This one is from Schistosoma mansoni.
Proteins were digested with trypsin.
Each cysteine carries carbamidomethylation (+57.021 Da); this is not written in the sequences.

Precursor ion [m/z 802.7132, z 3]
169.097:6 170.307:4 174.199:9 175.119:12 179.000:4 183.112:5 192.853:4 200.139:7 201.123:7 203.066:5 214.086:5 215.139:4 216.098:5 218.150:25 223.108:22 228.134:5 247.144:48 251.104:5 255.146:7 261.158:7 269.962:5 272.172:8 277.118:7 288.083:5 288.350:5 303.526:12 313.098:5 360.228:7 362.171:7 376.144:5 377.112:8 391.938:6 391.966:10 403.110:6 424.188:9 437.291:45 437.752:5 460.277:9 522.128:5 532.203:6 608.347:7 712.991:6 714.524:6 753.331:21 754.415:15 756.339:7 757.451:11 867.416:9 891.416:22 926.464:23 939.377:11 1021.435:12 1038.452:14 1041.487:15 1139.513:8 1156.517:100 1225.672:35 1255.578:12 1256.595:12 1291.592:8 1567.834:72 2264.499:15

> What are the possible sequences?
VFLSNTNDM[Oxidation]LVDDGDFFEIAK
Conf.: 99%

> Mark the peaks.
  1156.517 y10+
  247.144 b2+
  218.150 y2+
  926.464 y8+
  891.416 b8+
  1041.487 y9+
  754.415 y6+
  1038.452 b9+
  1021.435 b9-NH3+
  1255.578 y11+
  424.188 int(FFE)
  460.277 y4+
  377.112 int(NDM[Oxidation])
  201.123 y2-NH3+
  360.228 b3+
  200.139 y2-H2O+
  403.110 int(DDGD)
  288.083 int(DDG)

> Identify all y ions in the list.
y2, y4, y6, y8, y9, y10 and y11.

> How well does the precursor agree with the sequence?
The computed m/z is 802.7105; the error is therefore +3.4 ppm.

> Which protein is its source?
dihydropyrimidinase (G4VES1), residues 172 to 192.